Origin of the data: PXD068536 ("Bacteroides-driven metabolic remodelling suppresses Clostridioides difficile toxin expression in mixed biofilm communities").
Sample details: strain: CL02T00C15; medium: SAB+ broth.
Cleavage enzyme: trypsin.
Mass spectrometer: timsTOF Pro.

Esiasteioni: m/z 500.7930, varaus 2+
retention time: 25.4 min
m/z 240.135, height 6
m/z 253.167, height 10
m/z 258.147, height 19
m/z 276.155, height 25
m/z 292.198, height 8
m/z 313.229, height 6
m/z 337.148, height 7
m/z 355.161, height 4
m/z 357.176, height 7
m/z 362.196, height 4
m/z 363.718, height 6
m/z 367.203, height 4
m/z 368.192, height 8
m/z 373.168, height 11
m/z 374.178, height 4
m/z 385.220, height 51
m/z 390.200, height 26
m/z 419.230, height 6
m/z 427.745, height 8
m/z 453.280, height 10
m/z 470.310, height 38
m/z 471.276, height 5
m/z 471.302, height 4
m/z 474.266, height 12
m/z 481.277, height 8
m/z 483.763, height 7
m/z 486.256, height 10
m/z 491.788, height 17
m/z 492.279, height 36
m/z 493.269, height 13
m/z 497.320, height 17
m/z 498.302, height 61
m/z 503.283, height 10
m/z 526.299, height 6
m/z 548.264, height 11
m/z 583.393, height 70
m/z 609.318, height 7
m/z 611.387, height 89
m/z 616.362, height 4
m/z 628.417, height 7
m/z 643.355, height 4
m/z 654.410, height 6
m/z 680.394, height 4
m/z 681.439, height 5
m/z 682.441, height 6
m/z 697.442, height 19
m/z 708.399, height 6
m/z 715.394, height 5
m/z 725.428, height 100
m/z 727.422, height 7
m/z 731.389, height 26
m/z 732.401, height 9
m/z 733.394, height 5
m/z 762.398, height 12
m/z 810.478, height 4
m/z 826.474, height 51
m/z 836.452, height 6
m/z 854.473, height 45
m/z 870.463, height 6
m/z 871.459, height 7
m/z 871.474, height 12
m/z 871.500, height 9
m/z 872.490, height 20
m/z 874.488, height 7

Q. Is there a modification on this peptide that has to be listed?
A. Yes. Modification entry: deamidation on Q7.

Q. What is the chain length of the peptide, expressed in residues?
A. Residues: 8.

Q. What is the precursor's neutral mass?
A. Mass (neutral) 999.571 Da, computed as (m/z − 1.00728) × 2.

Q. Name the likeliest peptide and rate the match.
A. RVELINQ[Deamidated]K [99%]

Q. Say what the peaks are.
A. 725.428 is b6, 611.387 is b5, 583.393 is a5, 498.302 is b4, 826.474 is y7-H2O, 385.220 is b3, 854.473 is b7, 470.310 is a4, 492.279 is precursor-NH3(2+), 390.200 is y3, 276.155 is y2, 258.147 is y2-H2O, 491.788 is precursor-H2O(2+), 373.168 is y3-NH3, 486.256 is y4-NH3, 503.283 is y4, 481.277 is b4-NH3, 427.745 is b7(2+), 368.192 is b3-NH3, 357.176 is internal INQ[Deamidated], 419.230 is b7-NH3(2+), 708.399 is b6-NH3, 836.452 is b7-H2O, 367.203 is b3-H2O, 616.362 is y5

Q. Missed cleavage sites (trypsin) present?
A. 1 in total, after R1.

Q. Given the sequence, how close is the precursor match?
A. With a calculated m/z of 500.7929, the error comes to +0.2 ppm.